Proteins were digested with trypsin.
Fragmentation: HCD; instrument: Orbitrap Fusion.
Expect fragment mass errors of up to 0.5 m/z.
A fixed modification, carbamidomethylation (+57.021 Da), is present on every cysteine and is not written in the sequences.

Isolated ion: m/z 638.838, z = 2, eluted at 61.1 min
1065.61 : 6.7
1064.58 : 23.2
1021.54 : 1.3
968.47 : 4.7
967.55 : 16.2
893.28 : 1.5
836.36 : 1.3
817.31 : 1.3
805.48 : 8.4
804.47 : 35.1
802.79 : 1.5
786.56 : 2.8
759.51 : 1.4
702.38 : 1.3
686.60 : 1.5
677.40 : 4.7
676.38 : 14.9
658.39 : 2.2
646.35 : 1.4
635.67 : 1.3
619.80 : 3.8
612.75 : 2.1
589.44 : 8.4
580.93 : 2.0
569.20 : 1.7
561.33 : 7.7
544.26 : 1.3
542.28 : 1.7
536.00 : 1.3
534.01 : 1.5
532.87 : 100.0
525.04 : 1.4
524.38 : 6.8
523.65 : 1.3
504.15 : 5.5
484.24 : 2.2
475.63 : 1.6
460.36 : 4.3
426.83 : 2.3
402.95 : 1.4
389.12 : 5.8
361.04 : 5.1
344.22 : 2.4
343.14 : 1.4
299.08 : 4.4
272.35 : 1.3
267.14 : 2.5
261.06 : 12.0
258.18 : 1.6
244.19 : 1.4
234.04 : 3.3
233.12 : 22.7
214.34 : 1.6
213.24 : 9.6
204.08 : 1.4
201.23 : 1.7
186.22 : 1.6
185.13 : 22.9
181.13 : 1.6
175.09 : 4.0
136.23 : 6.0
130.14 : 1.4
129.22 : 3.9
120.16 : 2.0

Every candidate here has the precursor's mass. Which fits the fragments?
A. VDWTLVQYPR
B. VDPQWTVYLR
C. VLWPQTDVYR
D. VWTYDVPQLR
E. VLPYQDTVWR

E

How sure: 0.99
Fragment annotation:
* 175.09 = y1
* 460.36 = y3
* 561.33 = y4
* 676.38 = y5
* 804.47 = y6
* 967.55 = y7
* 484.24 = y7++
* 1064.58 = y8
* 532.87 = y8++
* 589.44 = y9++
* 213.24 = b2
* 344.22 = y2-NH3
* 658.39 = y5-H2O
* 786.56 = y6-H2O
* 185.13 = a2
* 136.23 = immonium Y
* 677.40 = y5 iso1
* 805.48 = y6 iso1
* 968.47 = y7 iso1
* 1065.61 = y8 iso1